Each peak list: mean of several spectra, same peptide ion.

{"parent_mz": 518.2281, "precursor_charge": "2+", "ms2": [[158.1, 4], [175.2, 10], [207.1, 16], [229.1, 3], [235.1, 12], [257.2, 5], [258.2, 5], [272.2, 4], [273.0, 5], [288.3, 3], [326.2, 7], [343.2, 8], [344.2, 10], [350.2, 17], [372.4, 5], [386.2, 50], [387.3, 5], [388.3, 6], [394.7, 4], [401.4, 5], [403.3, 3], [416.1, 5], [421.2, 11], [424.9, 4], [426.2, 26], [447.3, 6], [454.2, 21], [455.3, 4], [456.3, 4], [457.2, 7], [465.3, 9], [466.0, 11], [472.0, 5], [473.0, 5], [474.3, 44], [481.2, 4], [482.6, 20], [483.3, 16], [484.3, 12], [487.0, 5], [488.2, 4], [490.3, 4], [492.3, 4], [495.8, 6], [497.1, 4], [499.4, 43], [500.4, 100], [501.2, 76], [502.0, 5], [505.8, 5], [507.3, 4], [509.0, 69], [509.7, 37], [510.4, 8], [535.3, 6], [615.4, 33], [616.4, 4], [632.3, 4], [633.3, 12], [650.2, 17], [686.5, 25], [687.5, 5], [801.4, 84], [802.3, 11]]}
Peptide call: AYDANDPNR, probability 99%
Modifications: none | Theoretical neutral mass: 1034.4417 Da | Share of listed intensity explained: 43% | Backbone bonds with an ion: 6 of 8 | Protein match: Probable nucleolar GTP-binding protein 1 (nog1, O94659) | Species: Schizosaccharomyces pombe
Annotation: 158.1 = y1-NH3, 175.2 = y1, 207.1 = a2, 235.1 = b2, 272.2 = y2-NH3, 350.2 = b3, 386.2 = y3, 387.3 = y3 13C, 421.2 = b4, 483.3 = y4-H2O, 507.3 = a5, 509.0 = precursor-H2O^2, 535.3 = b5, 615.4 = y5, 616.4 = y5 13C, 632.3 = b6-H2O, 633.3 = b6-NH3, 650.2 = b6, 686.5 = y6, 687.5 = y6 13C, 801.4 = y7, 802.3 = y7 13C

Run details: The sample was taken from Schizosaccharomyces pombe. Fragmentation was carried out by CID. Low-resolution MS/MS; allow 0.5 m/z on fragment masses.